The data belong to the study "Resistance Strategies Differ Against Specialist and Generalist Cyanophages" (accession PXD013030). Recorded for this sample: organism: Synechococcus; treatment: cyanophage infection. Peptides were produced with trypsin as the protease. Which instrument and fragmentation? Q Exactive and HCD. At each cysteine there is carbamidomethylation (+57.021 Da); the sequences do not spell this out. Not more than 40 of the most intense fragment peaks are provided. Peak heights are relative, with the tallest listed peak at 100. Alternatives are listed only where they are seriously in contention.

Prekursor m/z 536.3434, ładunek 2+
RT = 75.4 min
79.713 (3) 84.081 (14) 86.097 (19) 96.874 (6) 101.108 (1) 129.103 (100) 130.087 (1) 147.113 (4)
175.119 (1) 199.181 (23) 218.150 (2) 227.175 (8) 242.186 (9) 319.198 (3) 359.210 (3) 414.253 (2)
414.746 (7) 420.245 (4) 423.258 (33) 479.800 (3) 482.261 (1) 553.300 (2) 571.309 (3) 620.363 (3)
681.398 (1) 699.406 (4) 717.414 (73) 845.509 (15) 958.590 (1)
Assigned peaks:
imm(K-NH3) 84.081
imm(L/I) 86.097
imm(K) 101.108
y1-H2O 129.103
y1-NH3 130.087
y1 147.113
a2 199.181
y2 218.150
b2 227.175
int. LK 242.186
y3 319.198
y7^2+ 359.210
y8-H2O^2+ 414.253
y8-NH3^2+ 414.746
y4 420.245
y8^2+ 423.258
y9^2+ 479.800
int. PSITTA 571.309
y6 620.363
y7-H2O 699.406
y7 717.414
y8 845.509
y9 958.590
Peptide: LLKPSITTAK
Reliability: 0.99
Calculated mass: 1070.6699 Da
Intensity explained: 96%
Cleavages seen: 8 of 9
Precursor neutral mass: 1070.672 Da
Residues the ladder does not order: S5-I6